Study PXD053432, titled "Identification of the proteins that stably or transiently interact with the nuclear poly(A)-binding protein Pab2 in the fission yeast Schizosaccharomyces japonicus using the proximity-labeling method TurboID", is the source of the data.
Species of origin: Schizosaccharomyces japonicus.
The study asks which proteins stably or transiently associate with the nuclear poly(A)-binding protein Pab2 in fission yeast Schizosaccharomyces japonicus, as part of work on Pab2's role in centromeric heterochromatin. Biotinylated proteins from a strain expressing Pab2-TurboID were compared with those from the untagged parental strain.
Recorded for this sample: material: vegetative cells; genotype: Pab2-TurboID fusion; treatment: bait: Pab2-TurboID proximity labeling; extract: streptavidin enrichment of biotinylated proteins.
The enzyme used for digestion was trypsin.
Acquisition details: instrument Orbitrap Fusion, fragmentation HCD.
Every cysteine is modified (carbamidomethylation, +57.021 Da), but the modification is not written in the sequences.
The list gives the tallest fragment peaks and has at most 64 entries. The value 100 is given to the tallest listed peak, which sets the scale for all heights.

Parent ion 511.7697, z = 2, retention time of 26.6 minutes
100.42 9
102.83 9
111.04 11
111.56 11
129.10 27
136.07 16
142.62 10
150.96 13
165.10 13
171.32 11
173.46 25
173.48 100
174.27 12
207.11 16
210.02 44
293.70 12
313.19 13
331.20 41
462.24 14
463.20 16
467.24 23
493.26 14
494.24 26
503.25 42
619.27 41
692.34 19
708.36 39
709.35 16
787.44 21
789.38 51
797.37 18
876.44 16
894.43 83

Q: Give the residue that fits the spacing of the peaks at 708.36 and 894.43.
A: The interval measures 186.07 and matches tryptophan (W), residue mass 186.08.

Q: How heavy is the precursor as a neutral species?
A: 1021.525 Da. Working: subtract the proton mass 1.00728 from the m/z, then multiply by 2.

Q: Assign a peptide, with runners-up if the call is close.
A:
1. KWEFTPSK - 99%

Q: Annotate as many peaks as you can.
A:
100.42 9 ?
102.83 9 ?
111.04 11 ?
111.56 11 ?
129.10 27 y1-H2O
136.07 16 ?
142.62 10 ?
150.96 13 ?
165.10 13 ?
171.32 11 ?
173.46 25 ?
173.48 100 ?
174.27 12 ?
207.11 16 ?
210.02 44 ?
293.70 12 ?
313.19 13 ?
331.20 41 y3
462.24 14 ?
463.20 16 ?
467.24 23 ?
493.26 14 ?
494.24 26 ?
503.25 42 p-NH3^2
619.27 41 ?
692.34 19 b5
708.36 39 y6
709.35 16 ?
787.44 21 ?
789.38 51 b6
797.37 18 ?
876.44 16 ?
894.43 83 y7

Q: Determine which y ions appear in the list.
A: y3, y6 and y7.